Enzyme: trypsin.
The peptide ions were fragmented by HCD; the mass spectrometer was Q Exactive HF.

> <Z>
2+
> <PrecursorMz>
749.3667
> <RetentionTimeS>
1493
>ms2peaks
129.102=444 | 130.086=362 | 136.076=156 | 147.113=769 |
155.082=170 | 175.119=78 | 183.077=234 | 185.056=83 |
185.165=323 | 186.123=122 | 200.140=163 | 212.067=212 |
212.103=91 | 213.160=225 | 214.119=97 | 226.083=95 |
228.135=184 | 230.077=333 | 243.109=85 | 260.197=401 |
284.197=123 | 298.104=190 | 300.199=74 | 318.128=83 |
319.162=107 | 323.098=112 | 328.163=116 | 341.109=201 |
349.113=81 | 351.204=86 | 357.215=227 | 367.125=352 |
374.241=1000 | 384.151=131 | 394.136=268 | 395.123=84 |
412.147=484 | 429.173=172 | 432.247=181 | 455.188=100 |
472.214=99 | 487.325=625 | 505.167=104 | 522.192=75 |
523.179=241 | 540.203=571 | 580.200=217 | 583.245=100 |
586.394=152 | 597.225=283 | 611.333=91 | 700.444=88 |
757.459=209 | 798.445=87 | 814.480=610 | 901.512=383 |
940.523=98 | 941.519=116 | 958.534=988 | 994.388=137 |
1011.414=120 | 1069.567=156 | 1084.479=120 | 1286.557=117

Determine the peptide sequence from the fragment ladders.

The precursor m/z of 749.3667 at charge 2+ translates to a neutral mass of 1496.719 Da.

The y ladder begins at 19.018 (water plus a proton) and is read from the C-terminus:
y1 147.113: +128.095 = K
y2 260.197: +113.084 = L/I
y3 374.241: +114.044 = N
y4 487.325: +113.084 = L/I
y5 586.394: +99.069 = V
y7 757.459: +171.065 = a gap that could be G + N
y8 814.480: +57.021 = G
y9 901.512: +87.032 = S
y10 958.534: +57.022 = G
The whole peptide (MH+) lies 539.19 above the last y ion, matching a stretch of undetermined residues

Beginning at a proton (1.007), read the b ions from the N-terminus:
b? 183.077: +182.070 = a stretch of undetermined residues
b? 298.104: +115.027 = D
b? 412.147: +114.043 = N
b? 540.203: +128.056 = Q
b? 597.225: +57.022 = G
b? 1011.414: +414.189 = a stretch of undetermined residues

Putting the steps together: [182.070]DNQGSG[171.065]VLNLK. This is not a full sequence. Leu and Ile weigh the same, so both are written L.

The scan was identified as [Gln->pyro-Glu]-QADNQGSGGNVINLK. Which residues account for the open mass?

182.070: [Gln->pyro-Glu]-QA, 182.069 by calculation
171.065: GN, 171.064 by calculation
Its calculated mass is 1496.722 Da, and the precursor gives 1496.719.

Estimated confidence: 99%
Interpreted peaks: y1-H2O 129.102 | y1-NH3 130.086 | y1 147.113 | a2 155.082 | b2 183.077 | int. VI-CO 185.165 | int. NV-CO 186.123 | int. IN-CO 200.140 | int. VI 213.160 | int. NV 214.119 | int. IN 228.135 | int. DN 230.077 | int. NQ 243.109 | y2 260.197 | b3 298.104 | int. GGNV 328.163 | y3-NH3 357.215 | y3 374.241 | a4 384.151 | b4-H2O 394.136 | b4-NH3 395.123 | b4 412.147 | int. ADNQ 429.173 | y4 487.325 | b5-H2O 522.192 | b5-NH3 523.179 | b5 540.203 | b6-NH3 580.200 | y5 586.394 | b6 597.225 | y7 757.459 | y8 814.480 | y9 901.512 | y10-H2O 940.523 | y10-H2O isotope 941.519 | y10 958.534 | b11-NH3 994.388 | b11 1011.414 | y11-NH3 1069.567